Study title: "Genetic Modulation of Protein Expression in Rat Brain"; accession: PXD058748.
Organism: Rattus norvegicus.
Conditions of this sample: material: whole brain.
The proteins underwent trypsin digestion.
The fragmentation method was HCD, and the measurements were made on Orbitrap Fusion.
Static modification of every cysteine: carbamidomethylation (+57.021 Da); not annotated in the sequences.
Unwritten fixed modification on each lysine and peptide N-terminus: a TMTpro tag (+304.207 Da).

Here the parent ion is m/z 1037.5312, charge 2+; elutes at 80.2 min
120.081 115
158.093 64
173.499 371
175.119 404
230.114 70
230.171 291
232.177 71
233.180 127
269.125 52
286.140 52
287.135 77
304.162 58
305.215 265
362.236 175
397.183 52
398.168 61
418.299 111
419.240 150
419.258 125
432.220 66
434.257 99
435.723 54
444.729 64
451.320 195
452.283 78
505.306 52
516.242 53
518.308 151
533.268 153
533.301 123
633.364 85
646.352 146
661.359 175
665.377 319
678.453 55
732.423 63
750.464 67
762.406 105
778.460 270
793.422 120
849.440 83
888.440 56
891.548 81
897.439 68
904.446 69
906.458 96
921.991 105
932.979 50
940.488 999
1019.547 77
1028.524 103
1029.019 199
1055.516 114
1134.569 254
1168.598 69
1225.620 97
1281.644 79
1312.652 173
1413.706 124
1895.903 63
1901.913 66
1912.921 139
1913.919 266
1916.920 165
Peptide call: GGNQTSGIDFFITQER (99%)
Mods: only the fixed ones
Chemical formula: C84[13C]7H141N23[15N]2O30
Mass error: +1.3 ppm
Cleavages seen: 15 of 15
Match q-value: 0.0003
Source protein: Nonsense-mediated mRNA decay factor SMG9 (Smg9, Q5PQS6)
Protein positions: 249-264
Species: Rattus norvegicus
Observed mass: 2073.048 Da
Stretches of unproven order: none
What each peak is:
  940.49 y7
  175.12 y1
  305.22 whole tag
  1134.57 b9
  1029.02 precursor-NH3++
  661.36 b4
  362.24 b1
  1312.65 y11
  533.27 y4
  646.35 y5
  419.26 b2
  1413.71 y12
  533.30 b3
  793.42 y6
  120.08 F immonium
  1055.52 y8
  762.41 b5
  1028.52 precursor-H2O++
  1225.62 y10
  906.46 b7
  633.36 a4
  849.44 b6
  1281.64 b10
  287.14 y2-NH3
  1019.55 b8
  230.11 int. QT
  1168.60 y9
  432.22 y3
  158.09 y1-NH3
  304.16 y2
  516.24 y4-NH3
  286.14 int. GID
  505.31 a3